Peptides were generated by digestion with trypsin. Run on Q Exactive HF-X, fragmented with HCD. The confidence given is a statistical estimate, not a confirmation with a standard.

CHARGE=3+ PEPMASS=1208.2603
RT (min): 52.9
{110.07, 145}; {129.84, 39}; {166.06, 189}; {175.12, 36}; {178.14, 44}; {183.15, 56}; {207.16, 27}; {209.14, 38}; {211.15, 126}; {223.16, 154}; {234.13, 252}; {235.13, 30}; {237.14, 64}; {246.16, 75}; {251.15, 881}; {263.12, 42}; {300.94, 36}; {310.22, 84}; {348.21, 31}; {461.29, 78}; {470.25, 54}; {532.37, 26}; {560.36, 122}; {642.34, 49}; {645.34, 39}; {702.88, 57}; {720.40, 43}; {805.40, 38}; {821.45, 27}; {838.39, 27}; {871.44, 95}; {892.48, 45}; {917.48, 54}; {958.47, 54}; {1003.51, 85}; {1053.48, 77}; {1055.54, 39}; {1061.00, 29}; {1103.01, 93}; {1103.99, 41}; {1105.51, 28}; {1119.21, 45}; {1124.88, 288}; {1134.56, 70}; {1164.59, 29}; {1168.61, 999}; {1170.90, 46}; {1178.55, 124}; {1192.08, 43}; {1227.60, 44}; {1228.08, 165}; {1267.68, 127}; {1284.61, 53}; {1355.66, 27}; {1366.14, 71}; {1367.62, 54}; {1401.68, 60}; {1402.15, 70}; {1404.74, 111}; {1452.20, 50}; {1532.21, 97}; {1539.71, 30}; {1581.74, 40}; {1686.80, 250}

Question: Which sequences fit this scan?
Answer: LHPLVC[Carbamidomethyl]TAYNADFDGDQMAVHVPLSPEAQAEAR
Probability correct: 0.99

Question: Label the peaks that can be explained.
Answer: 1168.61 = y11; 251.15 = b2; 1124.88 = y31 3+; 1686.80 = y31 2+; 1228.08 = b22 2+; 223.16 = a2; 110.07 = Imm-H; 1267.68 = y12; 211.15 = int(PL); 1178.55 = b21 2+; 560.36 = b5; 1404.74 = y13; 1532.21 = y28 2+; 871.44 = y8; 1003.51 = y19 2+; 310.22 = int(PLV); 461.29 = b4; 246.16 = y2; 1366.14 = y25 2+; 1134.56 = y21 2+; 237.14 = int(VH); 1401.68 = y26 2+; 702.88 = y13 2+; 183.15 = int(PL-CO); 917.48 = y17 2+; 470.25 = int(PLVC[Carbamidomethyl]); 958.47 = y9; 1284.61 = y24 2+; 1452.20 = y27 2+; 642.34 = int(PLVC[Carbamidomethyl]TA); 892.48 = b8; 1227.60 = y23 2+; 720.40 = b6; 1192.08 = y22 2+; 1581.74 = y29 2+; 645.34 = y6; 1055.54 = b9; 209.14 = int(VH-CO); 175.12 = y1; 348.21 = b3; 1355.66 = b12; 821.45 = b7; 532.37 = a5